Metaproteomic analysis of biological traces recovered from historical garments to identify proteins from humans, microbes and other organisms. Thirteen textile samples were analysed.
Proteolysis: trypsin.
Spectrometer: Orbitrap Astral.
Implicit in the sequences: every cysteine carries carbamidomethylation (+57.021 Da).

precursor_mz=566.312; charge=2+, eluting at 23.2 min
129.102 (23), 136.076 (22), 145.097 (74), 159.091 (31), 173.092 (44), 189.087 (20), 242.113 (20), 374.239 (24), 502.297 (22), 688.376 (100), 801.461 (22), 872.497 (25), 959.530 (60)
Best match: TASAIWQGGLK
Estimated confidence: 99%
Explained intensity: 91%
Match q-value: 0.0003
Precursor neutral mass: 1130.609 Da
Fragment assignments: 129.10 y1-H2O | 145.10 a2 | 159.09 immonium W | 173.09 b2 | 242.11 b3-H2O | 374.24 y4 | 502.30 y5 | 688.38 y6 | 801.46 y7 | 872.50 y8 | 959.53 y9